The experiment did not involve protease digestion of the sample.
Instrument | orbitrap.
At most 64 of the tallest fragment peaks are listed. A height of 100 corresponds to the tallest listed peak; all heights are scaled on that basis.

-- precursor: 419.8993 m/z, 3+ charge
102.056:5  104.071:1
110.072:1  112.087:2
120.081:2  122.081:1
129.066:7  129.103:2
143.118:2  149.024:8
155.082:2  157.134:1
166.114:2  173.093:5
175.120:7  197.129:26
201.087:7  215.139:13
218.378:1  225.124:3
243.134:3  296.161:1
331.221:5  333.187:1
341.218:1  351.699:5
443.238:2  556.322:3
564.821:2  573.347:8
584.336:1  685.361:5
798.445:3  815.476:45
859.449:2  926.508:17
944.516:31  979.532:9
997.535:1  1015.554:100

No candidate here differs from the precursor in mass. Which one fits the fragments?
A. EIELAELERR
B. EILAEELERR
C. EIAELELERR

Choice C, EIAELELERR. The matched b and y ions number 8 for A, 8 for B and 10 for C.

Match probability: 99%
Annotation: y1 +R at 175.120; y2 +R at 331.221; y2++ at 166.114; y4 +LE at 573.347; y5++ +E at 351.699; y6 +L at 815.476; y7 +E at 944.516; y8 +A at 1015.554; y9++ +I at 564.821; b2 +EI at 243.134; y3-NH3 at 443.238; y4-NH3 at 556.322; y5-NH3 at 685.361; y6-NH3 at 798.445; y7-H2O at 926.508; y8-H2O at 997.535; b2-H2O at 225.124; b3-H2O at 296.161; a1 at 102.056; a2 at 215.139; int. AE-CO at 173.093; int. AE at 201.087; immonium R-NH3 at 112.087